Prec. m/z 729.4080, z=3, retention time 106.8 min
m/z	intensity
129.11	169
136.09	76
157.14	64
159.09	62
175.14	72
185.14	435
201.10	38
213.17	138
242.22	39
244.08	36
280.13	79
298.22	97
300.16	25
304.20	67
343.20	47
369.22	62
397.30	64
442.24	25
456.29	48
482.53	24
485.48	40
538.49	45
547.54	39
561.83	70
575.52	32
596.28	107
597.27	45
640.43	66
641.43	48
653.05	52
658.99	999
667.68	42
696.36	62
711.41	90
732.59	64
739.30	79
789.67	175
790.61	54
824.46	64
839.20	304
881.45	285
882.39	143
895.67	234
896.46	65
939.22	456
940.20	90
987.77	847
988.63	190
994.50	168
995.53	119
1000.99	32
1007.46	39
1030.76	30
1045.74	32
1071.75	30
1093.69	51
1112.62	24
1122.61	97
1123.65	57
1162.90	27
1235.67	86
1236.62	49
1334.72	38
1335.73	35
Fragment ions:
m/z 175.14: y1
m/z 298.22: y5++
m/z 987.77: y18++
m/z 658.99: y18+++
m/z 213.17: b2
m/z 300.16: b3
m/z 157.14: y1-H2O
m/z 185.14: a2
Top hit: DPSSRRPPVLAKGDDLLPPR
Reliability: 99%
Mods: none; Formula: C95H160N30O29; Theoretical neutral mass: 2185.1967 Da; Precursor error: +2.5 ppm; Bond coverage: 4 of 19; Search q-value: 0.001; Protein match: Transcription factor Gibbin (Ahdc1, Q6PAL7); Observed mass: 2185.202 Da

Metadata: Organism: Mus musculus. Conditions of this sample: strain: TX1072 female embryonic stem cell line or derived clone; material: embryonic stem cell nuclear extract; extract: anti-FLAG immunoprecipitation, on-bead digest. Proteins were proteolysed with trypsin. Instrument used: Orbitrap Fusion. Fragmentation used: HCD. Expect fragment mass errors of up to 0.5 m/z.